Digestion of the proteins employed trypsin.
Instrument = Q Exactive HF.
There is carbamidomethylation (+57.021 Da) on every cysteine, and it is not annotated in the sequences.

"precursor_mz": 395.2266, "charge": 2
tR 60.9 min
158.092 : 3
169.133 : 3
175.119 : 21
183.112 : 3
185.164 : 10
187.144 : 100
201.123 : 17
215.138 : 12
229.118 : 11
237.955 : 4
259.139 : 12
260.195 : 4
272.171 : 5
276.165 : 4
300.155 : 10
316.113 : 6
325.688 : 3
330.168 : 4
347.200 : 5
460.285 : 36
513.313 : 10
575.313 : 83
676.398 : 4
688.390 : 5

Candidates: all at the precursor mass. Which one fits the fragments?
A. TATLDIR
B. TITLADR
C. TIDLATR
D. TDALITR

Final answer: C, TIDLATR. b and y ion matches: 2 for A, 4 for B, 8 for C and 3 for D.

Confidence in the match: near certain
Ions assigned: {"158.092": "y1-NH3", "175.119": "y1", "187.144": "a2", "201.123": "int ID-CO", "215.138": "b2", "229.118": "int ID", "259.139": "y2-NH3", "276.165": "y2", "300.155": "int DLA", "330.168": "b3", "347.200": "y3", "460.285": "y4", "575.313": "y5", "688.390": "y6"}